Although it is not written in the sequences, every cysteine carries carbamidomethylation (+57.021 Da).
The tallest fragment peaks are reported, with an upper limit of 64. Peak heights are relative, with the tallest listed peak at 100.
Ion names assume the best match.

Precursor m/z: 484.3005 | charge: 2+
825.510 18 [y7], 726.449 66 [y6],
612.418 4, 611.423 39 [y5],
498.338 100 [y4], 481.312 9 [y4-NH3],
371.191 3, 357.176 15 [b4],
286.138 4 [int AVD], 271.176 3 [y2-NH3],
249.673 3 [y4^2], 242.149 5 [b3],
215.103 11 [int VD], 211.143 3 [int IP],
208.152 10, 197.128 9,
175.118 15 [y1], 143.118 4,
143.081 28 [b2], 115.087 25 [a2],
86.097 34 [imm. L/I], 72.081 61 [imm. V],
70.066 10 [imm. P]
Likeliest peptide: AAVDIPILR
Estimated confidence: firm, 99%
Mods: none | Monoisotopic mass: 966.5862 Da | Error: +0.2 ppm | Share of listed intensity explained: 94% | Taxon: Amycolatopsis mediterranei | Neutral mass: 966.586 Da

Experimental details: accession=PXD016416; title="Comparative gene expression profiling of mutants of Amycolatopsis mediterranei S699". The sample originates from Amycolatopsis mediterranei S699. Cleaved with trypsin. Source instrument: Q Exactive.